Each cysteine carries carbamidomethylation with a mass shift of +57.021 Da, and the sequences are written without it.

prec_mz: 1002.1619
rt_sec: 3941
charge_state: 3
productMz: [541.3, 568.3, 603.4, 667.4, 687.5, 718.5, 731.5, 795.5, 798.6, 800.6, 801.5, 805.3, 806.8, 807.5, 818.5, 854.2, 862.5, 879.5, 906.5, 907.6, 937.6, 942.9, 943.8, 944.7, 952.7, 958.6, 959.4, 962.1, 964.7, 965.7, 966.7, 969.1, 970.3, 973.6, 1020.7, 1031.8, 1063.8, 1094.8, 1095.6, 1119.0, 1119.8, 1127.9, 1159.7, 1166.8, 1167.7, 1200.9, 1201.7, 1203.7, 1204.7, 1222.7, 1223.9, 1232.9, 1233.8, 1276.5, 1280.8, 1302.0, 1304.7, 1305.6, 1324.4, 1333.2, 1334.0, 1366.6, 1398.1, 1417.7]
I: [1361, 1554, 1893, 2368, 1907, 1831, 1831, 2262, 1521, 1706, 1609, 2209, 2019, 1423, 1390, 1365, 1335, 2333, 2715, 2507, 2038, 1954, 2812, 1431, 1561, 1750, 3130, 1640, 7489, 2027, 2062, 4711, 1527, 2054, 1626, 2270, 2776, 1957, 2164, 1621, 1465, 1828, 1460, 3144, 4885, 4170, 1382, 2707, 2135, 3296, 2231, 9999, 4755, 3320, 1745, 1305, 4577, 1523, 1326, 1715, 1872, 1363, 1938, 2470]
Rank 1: LPENSPIQYQQENAGLGASPDKPYM[Oxidation]IK
Estimated confidence: medium
Also possible: LPENSPIQYQQENAGLGASPDKP[Oxidation]YMIK (very low)
Too few site-determining ions to place the modification firmly.
From protein: Uncharacterized protein (mhp493, Q600G2)
Protein positions: 556-582
Protein's organism: Mesomycoplasma hyopneumoniae
Annotation, assuming the first:
y22++: 1232.9
y26+++: 964.7
y23++: 1276.5
y11: 1222.7
y19++: 1063.8
y5: 667.4
b8: 879.5
y6: 795.5
y11 isotope: 1223.9
y9: 1094.8
y25++: 1398.1
y20++: 1127.9
y24++: 1333.2
y16++: 854.2
b5: 541.3
b8-NH3: 862.5

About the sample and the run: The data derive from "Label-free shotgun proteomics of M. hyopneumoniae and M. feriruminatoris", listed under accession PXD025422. The study covers Mesomycoplasma hyopneumoniae 232 and Mycoplasma feriruminatoris. Recorded for this sample: strain: 232; material: cells; medium: Hayflick medium without glucose with 0.5% sodium pyruvate; time: 48 h growth. The peptides come from proteins digested with trypsin. Tandem mass spectra were obtained on LTQ Orbitrap Velos by means of CID fragmentation. Expect fragment mass errors of up to 0.5 m/z.